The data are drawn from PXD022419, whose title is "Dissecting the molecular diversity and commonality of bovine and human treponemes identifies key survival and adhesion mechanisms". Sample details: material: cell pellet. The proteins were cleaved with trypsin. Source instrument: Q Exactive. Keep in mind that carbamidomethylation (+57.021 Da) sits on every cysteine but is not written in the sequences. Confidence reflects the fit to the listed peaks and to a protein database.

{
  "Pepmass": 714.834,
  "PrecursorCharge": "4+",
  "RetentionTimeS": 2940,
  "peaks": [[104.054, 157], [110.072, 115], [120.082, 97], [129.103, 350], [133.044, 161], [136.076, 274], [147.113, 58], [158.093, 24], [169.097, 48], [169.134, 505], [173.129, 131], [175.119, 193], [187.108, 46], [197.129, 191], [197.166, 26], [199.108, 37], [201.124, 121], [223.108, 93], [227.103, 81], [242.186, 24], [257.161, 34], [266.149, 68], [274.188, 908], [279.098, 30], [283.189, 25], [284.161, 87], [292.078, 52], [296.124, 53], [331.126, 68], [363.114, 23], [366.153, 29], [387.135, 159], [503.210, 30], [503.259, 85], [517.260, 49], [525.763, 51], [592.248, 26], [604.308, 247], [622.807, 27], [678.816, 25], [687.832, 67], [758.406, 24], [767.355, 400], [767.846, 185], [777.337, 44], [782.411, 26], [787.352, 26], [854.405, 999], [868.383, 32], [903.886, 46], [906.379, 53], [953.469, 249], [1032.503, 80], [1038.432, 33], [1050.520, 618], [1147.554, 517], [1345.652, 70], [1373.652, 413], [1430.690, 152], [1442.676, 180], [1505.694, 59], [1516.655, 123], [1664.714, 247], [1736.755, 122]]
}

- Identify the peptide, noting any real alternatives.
  KLYDYVHNNPECMAAPVSYTNDVR, 99%

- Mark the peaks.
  {"175.119": "y1", "274.188": "y2", "503.259": "y4", "604.308": "y5", "854.405": "y7", "953.469": "y8", "1050.520": "y9", "525.763": "y9 2+", "242.186": "b2", "782.411": "b6", "517.260": "b8 2+", "1147.554": "b9", "622.807": "b10 2+", "1373.652": "b11", "1664.714": "b13", "868.383": "b14 2+", "158.093": "y1-NH3", "257.161": "y2-NH3", "1032.503": "y9-H2O", "678.816": "b11-NH3 2+", "1516.655": "b12-NH3", "1345.652": "a11", "169.097": "internal-AP", "169.134": "internal-PV-CO", "187.108": "internal-VS", "197.129": "internal-PV", "199.108": "internal-PE-CO", "227.103": "internal-PE", "266.149": "internal-PVS-H2O", "279.098": "internal-YD", "284.161": "internal-PVS", "292.078": "internal-CM", "331.126": "internal-TND", "363.114": "internal-CMA", "366.153": "internal-HNN", "387.135": "internal-PEC", "104.054": "M immonium", "110.072": "H immonium", "133.044": "C(cam) immonium", "136.076": "Y immonium"}